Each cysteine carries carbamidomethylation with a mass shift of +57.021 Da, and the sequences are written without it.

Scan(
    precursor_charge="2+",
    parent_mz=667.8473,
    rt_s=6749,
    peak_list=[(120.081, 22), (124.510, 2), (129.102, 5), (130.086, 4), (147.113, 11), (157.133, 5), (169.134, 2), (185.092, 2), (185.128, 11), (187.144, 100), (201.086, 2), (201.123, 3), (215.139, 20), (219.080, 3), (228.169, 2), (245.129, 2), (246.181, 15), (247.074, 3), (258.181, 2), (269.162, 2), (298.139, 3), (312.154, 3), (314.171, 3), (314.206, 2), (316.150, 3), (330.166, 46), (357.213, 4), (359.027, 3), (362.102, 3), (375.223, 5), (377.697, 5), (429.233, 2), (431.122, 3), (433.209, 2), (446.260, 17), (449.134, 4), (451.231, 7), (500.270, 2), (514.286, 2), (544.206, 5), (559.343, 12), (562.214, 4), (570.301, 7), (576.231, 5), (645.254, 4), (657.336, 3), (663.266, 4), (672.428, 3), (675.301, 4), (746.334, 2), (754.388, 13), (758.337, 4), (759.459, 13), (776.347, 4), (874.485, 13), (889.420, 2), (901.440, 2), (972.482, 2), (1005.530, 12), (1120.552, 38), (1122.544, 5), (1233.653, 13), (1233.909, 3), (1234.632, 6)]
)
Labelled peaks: no ion series assigned
Peptide call: none found
Measured neutral mass: 1333.680 Da

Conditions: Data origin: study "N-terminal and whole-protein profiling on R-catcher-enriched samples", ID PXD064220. Sample: Homo sapiens. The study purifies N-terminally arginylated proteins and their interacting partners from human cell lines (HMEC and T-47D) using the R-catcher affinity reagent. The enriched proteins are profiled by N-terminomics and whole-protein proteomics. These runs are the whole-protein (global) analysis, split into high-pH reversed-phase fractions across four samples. Conditions of this sample: material: cell line lysate, R-catcher-enriched proteins; treatment: R-catcher pull-down (N-terminal arginylation binder); extract: whole-protein tryptic digest, high-pH RPLC fractionated; fraction: high-pH fraction 01. Protease: trypsin. Recorded with HCD fragmentation (instrument: Q Exactive).